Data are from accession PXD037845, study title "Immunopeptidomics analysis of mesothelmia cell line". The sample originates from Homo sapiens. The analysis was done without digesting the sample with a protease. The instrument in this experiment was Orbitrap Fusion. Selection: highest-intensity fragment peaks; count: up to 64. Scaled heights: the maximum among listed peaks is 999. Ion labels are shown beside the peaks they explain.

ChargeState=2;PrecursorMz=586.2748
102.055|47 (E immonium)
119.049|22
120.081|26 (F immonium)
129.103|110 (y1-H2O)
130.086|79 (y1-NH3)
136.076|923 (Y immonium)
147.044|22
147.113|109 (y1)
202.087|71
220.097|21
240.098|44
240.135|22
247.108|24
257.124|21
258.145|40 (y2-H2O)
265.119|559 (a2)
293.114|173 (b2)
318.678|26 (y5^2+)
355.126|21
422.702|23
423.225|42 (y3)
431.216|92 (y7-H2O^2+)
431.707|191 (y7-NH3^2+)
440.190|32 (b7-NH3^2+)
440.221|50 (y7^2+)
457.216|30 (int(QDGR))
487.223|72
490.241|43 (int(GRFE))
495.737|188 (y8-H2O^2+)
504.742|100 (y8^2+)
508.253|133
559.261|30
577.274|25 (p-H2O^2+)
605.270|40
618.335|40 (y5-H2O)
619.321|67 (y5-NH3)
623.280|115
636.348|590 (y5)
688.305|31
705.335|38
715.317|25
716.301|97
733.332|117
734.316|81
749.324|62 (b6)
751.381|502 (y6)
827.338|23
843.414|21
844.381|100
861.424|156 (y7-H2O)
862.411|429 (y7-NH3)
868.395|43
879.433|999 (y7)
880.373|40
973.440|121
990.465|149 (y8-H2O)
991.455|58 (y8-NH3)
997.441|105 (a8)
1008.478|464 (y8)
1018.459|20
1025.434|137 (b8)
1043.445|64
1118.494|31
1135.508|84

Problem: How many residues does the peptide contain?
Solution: Residues: 9.

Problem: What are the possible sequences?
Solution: YEQDGRFEK - 99%